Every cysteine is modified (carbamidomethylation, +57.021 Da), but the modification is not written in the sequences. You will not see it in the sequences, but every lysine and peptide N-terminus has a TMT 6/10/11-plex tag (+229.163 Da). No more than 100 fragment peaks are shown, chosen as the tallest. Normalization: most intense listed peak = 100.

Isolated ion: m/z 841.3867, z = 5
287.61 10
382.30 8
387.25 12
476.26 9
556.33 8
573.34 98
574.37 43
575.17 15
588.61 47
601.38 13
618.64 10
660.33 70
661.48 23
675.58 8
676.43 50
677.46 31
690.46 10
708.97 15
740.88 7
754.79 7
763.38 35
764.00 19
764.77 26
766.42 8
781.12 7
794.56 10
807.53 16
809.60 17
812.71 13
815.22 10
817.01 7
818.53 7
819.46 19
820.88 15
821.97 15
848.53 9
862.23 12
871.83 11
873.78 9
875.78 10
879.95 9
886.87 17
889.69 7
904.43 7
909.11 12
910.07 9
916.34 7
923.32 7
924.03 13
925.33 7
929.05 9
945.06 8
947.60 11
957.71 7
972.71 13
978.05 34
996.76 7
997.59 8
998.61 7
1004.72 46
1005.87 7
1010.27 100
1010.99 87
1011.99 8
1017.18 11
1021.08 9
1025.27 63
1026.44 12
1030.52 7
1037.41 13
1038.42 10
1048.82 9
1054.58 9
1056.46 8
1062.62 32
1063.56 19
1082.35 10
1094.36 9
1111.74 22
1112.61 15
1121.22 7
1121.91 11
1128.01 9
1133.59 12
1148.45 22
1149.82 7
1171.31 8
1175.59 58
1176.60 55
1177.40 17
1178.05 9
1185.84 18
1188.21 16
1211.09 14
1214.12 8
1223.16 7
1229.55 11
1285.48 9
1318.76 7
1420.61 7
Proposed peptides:
#1 EFGISPSDIPFS[Phospho]QGGGSRPDLSPSYDYDDFSPSITR (30%)
#2 EFGISPSDIPFSQGGGSRPDLS[Phospho]PSYDYDDFSPSITR (25%)
#3 EFGISPSDIPFSQGGGSRPDLSPS[Phospho]YDYDDFSPSITR (15%)
#4 EFGISPSDIPFSQGGGS[Phospho]RPDLSPSYDYDDFSPSITR (5%)
Too few site-determining ions to place the modification firmly.
Measured neutral mass: 4201.897 Da
Fragment assignments (best match):
- y4, 476.26
- y5, 573.34
- y6, 660.33
- y7, 807.53
- y9, 1037.41
- y21(2+), 1188.21
- y25(3+), 929.05
- y26(3+), 978.05
- y27(3+), 1010.27
- b4, 676.43
- b5, 763.38
- b7, 947.60
- b8, 1062.62
- b9, 1175.59
- b20(2+), 1171.31
- y5-NH3, 556.33
- y8-H2O, 904.43
- p-H3PO4(5+), 821.97
- y5 M+1, 574.37
- y6 M+1, 661.48
- y9 M+1, 1038.42
- b8 M+1, 1063.56

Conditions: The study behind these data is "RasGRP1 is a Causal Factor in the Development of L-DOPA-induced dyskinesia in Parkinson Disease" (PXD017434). The origin of the sample is Mus musculus. Sample conditions: material: striatum; treatment: L-DOPA; extract: phosphopeptide enrichment (Fe-NTA). Digestion protease: trypsin. Precursors were fragmented using CID; instrument: Orbitrap Fusion. Fragment masses are of low resolution, good to about 0.5 m/z.